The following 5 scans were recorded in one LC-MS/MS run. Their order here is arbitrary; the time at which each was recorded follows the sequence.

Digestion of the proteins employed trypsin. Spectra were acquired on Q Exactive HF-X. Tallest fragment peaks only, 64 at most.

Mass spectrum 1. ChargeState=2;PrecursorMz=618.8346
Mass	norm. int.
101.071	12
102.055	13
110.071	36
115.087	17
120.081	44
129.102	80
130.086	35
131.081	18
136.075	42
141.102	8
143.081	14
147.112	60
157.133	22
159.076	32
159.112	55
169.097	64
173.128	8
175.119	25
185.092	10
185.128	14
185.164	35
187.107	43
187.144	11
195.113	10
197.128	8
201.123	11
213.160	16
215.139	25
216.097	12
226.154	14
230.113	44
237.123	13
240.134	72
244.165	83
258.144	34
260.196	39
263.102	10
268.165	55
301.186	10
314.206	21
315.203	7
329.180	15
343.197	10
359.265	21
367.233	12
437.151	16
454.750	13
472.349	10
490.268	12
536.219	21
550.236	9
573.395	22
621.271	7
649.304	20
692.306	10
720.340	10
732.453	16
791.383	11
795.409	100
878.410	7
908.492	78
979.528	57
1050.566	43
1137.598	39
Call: VSAALC[+119.0041]TLVLK - probable, 90%
Identified fragments: 795.409 y6 | 129.102 y1-H2O | 908.492 y7 | 240.134 b3-H2O | 169.097 b2-H2O | 147.112 y1 | 979.528 y8 | 159.112 a2 | 230.113 internal SAA | 187.107 b2 | 1050.566 y9 | 1137.598 y10 | 260.196 y2 | 130.086 y1-NH3 | 185.164 internal LV-CO | 258.144 b3 | 159.076 internal SA | 215.139 internal TL | 573.395 y5 | 157.133 internal AL-CO | 314.206 internal TLV | 536.219 internal C[+119.0041]TLV | 359.265 y3 | 131.081 internal SA-CO | 115.087 internal AA-CO | 213.160 internal LV | 437.151 internal LC[+119.0041]T | 329.180 b4 | 143.081 internal AA | 185.128 internal AL | 454.750 y7^2+ | 490.268 y8^2+ | 187.144 internal TL-CO | 343.197 internal SAAL | 472.349 y4 | 301.186 a4 | 550.236 internal LC[+119.0041]TL | 197.128 internal TL-H2O | 878.410 b8
Eluted at 41.1 min

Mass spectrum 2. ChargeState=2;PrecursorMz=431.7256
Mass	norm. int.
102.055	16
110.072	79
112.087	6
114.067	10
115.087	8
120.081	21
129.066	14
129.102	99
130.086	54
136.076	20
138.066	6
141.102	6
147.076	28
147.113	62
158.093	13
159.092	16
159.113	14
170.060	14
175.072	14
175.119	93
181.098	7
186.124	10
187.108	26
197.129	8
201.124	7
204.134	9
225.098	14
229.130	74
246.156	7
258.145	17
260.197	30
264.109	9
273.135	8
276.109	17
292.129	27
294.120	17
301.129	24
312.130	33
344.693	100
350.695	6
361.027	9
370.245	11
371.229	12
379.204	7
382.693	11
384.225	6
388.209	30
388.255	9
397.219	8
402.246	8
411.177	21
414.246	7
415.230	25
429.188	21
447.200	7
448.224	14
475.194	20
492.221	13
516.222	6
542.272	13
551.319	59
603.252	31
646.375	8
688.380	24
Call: SSHYQLK - confident, 99%
Identified fragments: 344.693 y5^2+ | 129.102 y1-H2O | 110.072 Imm-H | 147.113 y1 | 551.319 y4 | 130.086 y1-NH3 | 312.130 b3 | 603.252 b5 | 388.209 y6^2+ | 260.197 y2 | 147.076 a2 | 292.129 internal YQ | 688.380 y5 | 301.129 internal HY | 429.188 internal HYQ | 136.076 Imm-Y | 475.194 b4 | 294.120 b3-H2O | 175.072 b2 | 225.098 internal SH | 542.272 internal HYQL | 371.229 y3-NH3 | 370.245 y3-H2O | 388.255 y3 | 273.135 internal HY-CO | 447.200 a4 | 379.204 y6-H2O^2+ | 516.222 internal SHYQ
Eluted at 27.6 min

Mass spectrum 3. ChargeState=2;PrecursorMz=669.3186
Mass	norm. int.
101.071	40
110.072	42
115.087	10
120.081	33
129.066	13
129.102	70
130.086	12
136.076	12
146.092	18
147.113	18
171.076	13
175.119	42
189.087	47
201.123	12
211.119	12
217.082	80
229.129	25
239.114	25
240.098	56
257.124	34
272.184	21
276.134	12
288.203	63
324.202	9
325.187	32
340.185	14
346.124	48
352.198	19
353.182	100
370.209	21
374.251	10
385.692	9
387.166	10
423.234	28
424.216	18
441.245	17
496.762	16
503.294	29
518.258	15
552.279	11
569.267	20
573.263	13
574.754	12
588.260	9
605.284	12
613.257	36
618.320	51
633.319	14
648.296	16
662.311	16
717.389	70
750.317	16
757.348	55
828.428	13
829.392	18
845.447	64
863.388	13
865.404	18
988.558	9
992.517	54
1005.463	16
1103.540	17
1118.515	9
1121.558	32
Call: SEEFQVDEAKR - confident, 99%
Identified fragments: 217.082 b2 | 717.389 y6 | 845.447 y7 | 992.517 y8 | 618.320 y5 | 346.124 b3 | 189.087 a2 | 175.119 y1 | 101.071 Imm-Q | 120.081 Imm-F | 1121.558 y9 | 503.294 y4 | 1103.540 y9-H2O | 496.762 y8^2+ | 573.263 b10-H2O^2+ | 828.428 y7-NH3 | 552.279 y9-H2O^2+ | 374.251 y3
Eluted at 29.8 min

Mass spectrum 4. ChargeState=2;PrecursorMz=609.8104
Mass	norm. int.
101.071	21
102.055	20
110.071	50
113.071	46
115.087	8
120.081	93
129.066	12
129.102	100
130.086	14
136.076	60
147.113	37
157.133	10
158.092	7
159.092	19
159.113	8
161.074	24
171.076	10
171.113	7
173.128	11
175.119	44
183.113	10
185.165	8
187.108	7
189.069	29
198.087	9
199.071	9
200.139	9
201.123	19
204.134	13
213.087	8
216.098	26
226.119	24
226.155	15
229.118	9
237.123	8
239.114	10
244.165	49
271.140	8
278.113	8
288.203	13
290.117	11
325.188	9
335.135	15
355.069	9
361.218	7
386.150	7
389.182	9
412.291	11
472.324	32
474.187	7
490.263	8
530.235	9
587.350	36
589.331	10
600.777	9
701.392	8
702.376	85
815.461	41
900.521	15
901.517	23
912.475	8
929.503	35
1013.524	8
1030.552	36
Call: GMTNIN[+0.9840]DALLR - confident, 99%
Identified fragments: 702.376 y6 | 175.119 y1 | 815.461 y7 | 1030.552 y9 | 587.350 y5 | 929.503 y8 | 472.324 y4 | 189.069 b2 | 161.074 a2 | 288.203 y2 | 290.117 b3 | 1013.524 y9-NH3 | 912.475 y8-NH3 | 386.150 b4-H2O | 158.092 y1-NH3
Eluted at 43.2 min

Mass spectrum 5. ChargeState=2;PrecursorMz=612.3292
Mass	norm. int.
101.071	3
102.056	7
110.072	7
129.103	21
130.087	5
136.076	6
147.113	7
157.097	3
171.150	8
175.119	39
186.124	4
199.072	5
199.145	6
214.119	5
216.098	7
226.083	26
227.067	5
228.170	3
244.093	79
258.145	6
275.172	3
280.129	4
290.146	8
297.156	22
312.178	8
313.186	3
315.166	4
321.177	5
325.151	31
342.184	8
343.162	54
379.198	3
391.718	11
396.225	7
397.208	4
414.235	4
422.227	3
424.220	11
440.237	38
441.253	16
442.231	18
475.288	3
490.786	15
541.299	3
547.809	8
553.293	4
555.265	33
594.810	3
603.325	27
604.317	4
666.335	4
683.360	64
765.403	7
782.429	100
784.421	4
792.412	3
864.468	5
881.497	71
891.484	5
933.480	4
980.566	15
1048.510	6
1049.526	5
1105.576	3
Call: ENVVVKDQHR - confident, 99%
Identified fragments: 782.429 y6 | 244.093 b2 | 881.497 y7 | 683.360 y5 | 343.162 b3 | 175.119 y1 | 440.237 y3 | 555.265 y4 | 325.151 b3-H2O | 603.325 parent-H2O^2+ | 226.083 b2-H2O | 442.231 b4 | 441.253 y7^2+ | 490.786 y8^2+ | 980.566 y8 | 391.718 y6^2+ | 424.220 b4-H2O | 312.178 y2 | 171.150 internal VV-CO | 342.184 y5^2+ | 547.809 y9^2+ | 102.056 a1 | 110.072 Imm-H | 765.403 y6-NH3 | 216.098 a2 | 199.145 internal VV | 864.468 y7-NH3 | 214.119 internal NV | 227.067 b2-NH3 | 315.166 a3 | 186.124 internal NV-CO | 666.335 y5-NH3 | 784.421 b7 | 414.235 a4 | 228.170 internal VK | 101.071 Imm-Q | 422.227 y3-H2O | 313.186 internal NVV | 541.299 b5
Eluted at 17.0 min